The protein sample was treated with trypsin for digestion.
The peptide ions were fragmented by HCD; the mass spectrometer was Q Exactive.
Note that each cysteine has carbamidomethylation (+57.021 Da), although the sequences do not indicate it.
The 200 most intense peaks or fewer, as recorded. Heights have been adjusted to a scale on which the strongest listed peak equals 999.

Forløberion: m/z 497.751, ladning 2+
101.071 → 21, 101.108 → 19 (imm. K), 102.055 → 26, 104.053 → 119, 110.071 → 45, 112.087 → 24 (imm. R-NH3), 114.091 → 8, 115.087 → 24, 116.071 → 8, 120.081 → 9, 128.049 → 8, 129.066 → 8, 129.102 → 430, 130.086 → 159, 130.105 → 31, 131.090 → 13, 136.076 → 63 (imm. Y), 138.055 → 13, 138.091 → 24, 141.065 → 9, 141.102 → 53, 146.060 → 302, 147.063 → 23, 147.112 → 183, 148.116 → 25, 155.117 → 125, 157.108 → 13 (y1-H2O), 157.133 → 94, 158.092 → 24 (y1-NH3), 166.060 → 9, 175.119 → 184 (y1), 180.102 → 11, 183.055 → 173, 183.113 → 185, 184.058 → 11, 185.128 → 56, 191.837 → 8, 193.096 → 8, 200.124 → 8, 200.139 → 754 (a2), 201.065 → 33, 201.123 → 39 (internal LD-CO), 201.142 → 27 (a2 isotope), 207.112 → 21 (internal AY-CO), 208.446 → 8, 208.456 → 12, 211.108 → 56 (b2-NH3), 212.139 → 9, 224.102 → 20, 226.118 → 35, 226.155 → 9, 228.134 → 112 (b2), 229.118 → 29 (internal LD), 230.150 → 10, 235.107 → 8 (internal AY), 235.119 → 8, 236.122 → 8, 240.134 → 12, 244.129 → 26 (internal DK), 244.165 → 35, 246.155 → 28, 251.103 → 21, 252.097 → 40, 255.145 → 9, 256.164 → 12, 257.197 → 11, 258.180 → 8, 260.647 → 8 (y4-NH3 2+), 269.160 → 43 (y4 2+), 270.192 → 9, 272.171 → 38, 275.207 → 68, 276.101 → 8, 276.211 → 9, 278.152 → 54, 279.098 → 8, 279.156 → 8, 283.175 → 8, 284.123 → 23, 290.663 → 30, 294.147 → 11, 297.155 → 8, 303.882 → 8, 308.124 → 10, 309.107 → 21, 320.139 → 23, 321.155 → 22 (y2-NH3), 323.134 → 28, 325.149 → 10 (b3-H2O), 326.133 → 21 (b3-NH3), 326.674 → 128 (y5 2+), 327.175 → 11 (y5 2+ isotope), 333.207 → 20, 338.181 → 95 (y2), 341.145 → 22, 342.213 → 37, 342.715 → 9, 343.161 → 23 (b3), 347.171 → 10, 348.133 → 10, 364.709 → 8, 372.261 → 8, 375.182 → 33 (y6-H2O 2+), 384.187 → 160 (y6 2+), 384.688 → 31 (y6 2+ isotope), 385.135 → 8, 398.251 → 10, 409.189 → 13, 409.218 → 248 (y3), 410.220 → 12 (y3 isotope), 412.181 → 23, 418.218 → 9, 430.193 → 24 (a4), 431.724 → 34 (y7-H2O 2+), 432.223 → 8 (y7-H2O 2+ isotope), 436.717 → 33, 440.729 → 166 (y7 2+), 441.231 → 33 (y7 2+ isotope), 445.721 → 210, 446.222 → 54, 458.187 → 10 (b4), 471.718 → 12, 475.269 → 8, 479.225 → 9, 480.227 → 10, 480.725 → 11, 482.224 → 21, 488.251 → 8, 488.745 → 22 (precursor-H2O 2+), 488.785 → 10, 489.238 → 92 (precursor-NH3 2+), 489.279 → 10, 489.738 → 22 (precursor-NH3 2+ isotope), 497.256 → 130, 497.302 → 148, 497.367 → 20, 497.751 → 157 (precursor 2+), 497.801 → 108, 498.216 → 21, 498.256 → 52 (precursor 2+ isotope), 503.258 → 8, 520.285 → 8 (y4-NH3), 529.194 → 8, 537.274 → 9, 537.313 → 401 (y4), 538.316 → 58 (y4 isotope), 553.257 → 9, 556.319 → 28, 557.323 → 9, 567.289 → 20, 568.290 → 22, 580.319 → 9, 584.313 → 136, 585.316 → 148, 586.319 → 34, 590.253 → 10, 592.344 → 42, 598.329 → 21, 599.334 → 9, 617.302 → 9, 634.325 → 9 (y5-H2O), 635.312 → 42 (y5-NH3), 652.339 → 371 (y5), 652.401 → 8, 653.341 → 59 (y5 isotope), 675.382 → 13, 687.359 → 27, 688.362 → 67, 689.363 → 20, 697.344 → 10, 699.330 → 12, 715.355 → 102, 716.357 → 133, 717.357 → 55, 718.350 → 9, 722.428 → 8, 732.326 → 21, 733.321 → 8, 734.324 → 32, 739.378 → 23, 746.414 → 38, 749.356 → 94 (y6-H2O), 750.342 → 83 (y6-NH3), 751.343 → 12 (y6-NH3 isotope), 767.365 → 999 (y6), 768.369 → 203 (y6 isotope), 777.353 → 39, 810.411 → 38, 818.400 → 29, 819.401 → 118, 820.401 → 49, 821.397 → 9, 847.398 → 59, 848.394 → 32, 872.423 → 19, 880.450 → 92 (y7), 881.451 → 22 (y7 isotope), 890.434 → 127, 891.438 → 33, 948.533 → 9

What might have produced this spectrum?
NLDDKAYR
How sure: 99%
Apparently also in the isolation window: ALAM(ox)GYKPK, charge 2, m/z 497.77; its peaks: 147.11 y1; 185.13 b2; 244.17 y2; 256.16 b3; 372.26 y3; 592.34 y5; 739.38 y6; 810.41 y7